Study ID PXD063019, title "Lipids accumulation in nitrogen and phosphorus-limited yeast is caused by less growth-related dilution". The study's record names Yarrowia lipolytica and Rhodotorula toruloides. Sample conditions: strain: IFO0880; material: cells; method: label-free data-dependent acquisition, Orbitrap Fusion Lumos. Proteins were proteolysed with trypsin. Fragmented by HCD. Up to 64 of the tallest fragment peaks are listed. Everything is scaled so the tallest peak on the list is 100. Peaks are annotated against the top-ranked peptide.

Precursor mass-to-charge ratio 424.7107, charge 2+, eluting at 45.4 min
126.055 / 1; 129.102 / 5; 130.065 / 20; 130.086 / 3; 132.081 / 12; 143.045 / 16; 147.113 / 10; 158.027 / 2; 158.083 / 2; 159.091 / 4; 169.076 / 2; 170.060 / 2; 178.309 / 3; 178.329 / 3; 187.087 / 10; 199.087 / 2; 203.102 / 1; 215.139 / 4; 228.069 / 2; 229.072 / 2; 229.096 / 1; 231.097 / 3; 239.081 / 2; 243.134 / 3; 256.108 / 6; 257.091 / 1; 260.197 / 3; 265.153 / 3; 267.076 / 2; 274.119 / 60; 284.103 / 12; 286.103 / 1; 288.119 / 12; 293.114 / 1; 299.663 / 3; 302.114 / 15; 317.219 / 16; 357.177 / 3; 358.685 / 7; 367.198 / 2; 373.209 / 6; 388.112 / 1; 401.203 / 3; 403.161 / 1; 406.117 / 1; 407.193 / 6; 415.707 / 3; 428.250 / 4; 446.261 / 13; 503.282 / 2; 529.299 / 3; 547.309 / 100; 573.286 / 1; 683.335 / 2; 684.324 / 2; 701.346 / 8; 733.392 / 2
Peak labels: [(147.113, "y1+ +K"), (260.197, "y2+ +L"), (317.219, "y3+ +G"), (446.261, "y4+ +E"), (547.309, "y5+ +T"), (733.392, "y6+ +W"), (367.198, "y6++"), (302.114, "b2+ +DW"), (403.161, "b3+ +T"), (129.102, "y1-H2O+"), (130.086, "y1-NH3+"), (428.250, "y4-H2O+"), (529.299, "y5-H2O+"), (265.153, "y5-H2O++"), (358.685, "y6-NH3++"), (284.103, "b2-H2O+"), (274.119, "a2+"), (415.707, "precursor-H2O++"), (203.102, "int(TE-CO)"), (231.097, "int(TE)"), (288.119, "int(TEG)"), (401.203, "int(TEGL)"), (159.091, "Imm-W")]
Proposed sequence: DWTEGLK
Assignment confidence: 99%
Error: -0.9 ppm
Intensity explained: 68%
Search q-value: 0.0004
Observed mass: 847.407 Da
Stretches of unproven order: none